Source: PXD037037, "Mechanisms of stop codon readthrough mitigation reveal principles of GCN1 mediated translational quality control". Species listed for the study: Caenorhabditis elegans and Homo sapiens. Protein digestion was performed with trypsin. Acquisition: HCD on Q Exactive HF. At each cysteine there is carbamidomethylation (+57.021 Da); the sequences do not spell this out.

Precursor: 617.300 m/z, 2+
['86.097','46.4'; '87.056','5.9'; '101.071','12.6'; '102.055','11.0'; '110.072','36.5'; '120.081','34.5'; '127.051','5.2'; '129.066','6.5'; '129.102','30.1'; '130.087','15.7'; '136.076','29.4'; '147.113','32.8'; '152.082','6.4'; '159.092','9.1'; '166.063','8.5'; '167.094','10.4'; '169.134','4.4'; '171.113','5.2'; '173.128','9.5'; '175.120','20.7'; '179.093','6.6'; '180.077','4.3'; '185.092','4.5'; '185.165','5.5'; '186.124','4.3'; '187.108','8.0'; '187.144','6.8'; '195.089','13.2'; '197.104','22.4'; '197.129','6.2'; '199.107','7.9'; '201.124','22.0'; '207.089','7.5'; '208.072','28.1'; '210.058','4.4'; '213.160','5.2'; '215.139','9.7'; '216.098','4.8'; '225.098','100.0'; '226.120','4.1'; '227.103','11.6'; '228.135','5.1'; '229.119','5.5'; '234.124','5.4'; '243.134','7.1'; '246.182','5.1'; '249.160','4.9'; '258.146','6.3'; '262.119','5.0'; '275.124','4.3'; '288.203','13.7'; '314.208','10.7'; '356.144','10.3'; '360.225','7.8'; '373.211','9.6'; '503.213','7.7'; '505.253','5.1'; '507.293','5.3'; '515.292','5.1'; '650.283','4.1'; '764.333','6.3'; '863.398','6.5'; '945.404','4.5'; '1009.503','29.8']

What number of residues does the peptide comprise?
A total of 10 residues.

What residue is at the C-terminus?
Lysine, written K.

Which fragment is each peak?
147.113 = y1, 246.182 = y2, 360.225 = y3, 507.293 = y4, 1009.503 = y8, 505.253 = y8++, 225.098 = b2, 129.102 = y1-H2O, 130.087 = y1-NH3, 207.089 = b2-H2O, 197.104 = a2, 356.144 = int. PEE, 503.213 = int. PEEF, 650.283 = int. PEEFF, 87.056 = immonium N, 102.055 = immonium E, 110.072 = immonium H, 120.081 = immonium F

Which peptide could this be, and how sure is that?
SHPEEFFNVK
Confidence: secure
Not ruled out: n/a

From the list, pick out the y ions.
y1, y2, y3, y4 and y8.

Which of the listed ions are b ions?
b2.

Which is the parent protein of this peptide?
Activator of Hsp90 ATPase homolog 1-like protein (C18A11.1, Q18070, Caenorhabditis elegans), residues 75 to 84.